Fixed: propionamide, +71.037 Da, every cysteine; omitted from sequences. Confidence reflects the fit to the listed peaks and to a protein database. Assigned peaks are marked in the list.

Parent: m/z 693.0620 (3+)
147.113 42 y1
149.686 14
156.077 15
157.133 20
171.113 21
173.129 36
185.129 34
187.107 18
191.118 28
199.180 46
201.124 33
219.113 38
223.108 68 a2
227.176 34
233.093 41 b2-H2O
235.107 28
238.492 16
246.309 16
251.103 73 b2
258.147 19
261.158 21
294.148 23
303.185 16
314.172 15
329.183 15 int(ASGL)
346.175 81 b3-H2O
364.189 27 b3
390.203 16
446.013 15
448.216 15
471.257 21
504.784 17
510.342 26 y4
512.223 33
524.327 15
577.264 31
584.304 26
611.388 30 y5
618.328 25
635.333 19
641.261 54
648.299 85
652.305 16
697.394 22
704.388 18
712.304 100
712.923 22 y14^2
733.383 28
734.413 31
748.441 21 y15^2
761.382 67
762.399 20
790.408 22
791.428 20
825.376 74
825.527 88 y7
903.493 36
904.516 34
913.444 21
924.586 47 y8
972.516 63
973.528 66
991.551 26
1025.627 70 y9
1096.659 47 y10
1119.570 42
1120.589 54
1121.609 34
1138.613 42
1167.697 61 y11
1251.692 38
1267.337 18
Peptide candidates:
- YSLAFASGLAATVTITHLLK (prob. 99%)
Monoisotopic mass: 2076.1619 Da | Error: +1.1 ppm | Explained intensity: 30% | Bond coverage: 12 of 19 | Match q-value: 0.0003

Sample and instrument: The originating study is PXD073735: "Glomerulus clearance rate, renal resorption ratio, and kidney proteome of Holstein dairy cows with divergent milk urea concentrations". Sample from Bos taurus. Sample details: strain: German Holstein; material: kidney cortex and medulla; medium: total mixed ration, 15% crude protein. The proteins underwent trypsin digestion. Data were collected on Q Exactive HF.